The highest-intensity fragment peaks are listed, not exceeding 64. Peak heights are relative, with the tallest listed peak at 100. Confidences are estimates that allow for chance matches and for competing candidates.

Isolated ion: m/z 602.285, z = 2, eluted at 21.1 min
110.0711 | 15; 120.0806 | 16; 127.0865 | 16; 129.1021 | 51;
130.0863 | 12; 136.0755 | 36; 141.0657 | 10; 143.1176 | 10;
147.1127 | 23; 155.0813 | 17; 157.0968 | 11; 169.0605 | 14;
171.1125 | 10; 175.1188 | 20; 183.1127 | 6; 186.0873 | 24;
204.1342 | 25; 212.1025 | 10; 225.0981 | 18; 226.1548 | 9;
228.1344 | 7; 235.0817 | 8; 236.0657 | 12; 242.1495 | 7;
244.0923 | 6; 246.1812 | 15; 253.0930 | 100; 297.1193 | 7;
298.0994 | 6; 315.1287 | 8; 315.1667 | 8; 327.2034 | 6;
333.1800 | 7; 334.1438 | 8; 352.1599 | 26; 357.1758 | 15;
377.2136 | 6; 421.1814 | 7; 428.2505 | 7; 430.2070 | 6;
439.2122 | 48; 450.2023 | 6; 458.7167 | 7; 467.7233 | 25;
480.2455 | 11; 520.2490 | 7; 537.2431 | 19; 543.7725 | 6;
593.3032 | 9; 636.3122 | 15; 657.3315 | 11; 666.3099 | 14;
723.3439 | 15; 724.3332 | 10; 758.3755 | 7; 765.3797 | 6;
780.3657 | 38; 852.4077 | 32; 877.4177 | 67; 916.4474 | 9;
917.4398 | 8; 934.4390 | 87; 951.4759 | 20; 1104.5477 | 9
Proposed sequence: DHVSVGEFEGK
Estimated confidence: 0.99
Formula: C52H78N14O19 | Calculated mass: 1202.5568 Da | Share of listed intensity explained: 49% | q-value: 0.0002
Peak assignments:
110.0711 | 15 imm H; 120.0806 | 16 imm F; 127.0865 | 16 none; 129.1021 | 51 y1-H2O;
130.0863 | 12 y1-NH3; 136.0755 | 36 none; 141.0657 | 10 none; 143.1176 | 10 none;
147.1127 | 23 y1; 155.0813 | 17 none; 157.0968 | 11 int(VG); 169.0605 | 14 none;
171.1125 | 10 none; 175.1188 | 20 none; 183.1127 | 6 none; 186.0873 | 24 none;
204.1342 | 25 y2; 212.1025 | 10 none; 225.0981 | 18 a2; 226.1548 | 9 none;
228.1344 | 7 none; 235.0817 | 8 b2-H2O; 236.0657 | 12 none; 242.1495 | 7 none;
244.0923 | 6 none; 246.1812 | 15 none; 253.0930 | 100 b2; 297.1193 | 7 none;
298.0994 | 6 none; 315.1287 | 8 none; 315.1667 | 8 y3-H2O; 327.2034 | 6 none;
333.1800 | 7 y3; 334.1438 | 8 none; 352.1599 | 26 b3; 357.1758 | 15 none;
377.2136 | 6 none; 421.1814 | 7 b4-H2O; 428.2505 | 7 none; 430.2070 | 6 none;
439.2122 | 48 none; 450.2023 | 6 none; 458.7167 | 7 none; 467.7233 | 25 y9-NH3²⁺;
480.2455 | 11 y4; 520.2490 | 7 b5-H2O; 537.2431 | 19 none; 543.7725 | 6 none;
593.3032 | 9 none; 636.3122 | 15 none; 657.3315 | 11 none; 666.3099 | 14 y6;
723.3439 | 15 none; 724.3332 | 10 b7; 758.3755 | 7 none; 765.3797 | 6 y7;
780.3657 | 38 none; 852.4077 | 32 y8; 877.4177 | 67 none; 916.4474 | 9 none;
917.4398 | 8 none; 934.4390 | 87 y9-NH3; 951.4759 | 20 y9; 1104.5477 | 9 none

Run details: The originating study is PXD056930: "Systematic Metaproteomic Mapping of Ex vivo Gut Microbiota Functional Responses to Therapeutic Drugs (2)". The study tests how 312 therapeutic compounds affect the metaproteomes of six ex vivo cultured human gut microbiota, looking at functional redundancy and antimicrobial resistance proteins. This deposit holds two label-free runs from the drug-screen plates. Experimental condition: organism: human gut metagenome; material: feces (ex vivo cultured gut microbiota). Protease: trypsin. Instrument = Orbitrap Exploris 480; fragmentation = HCD.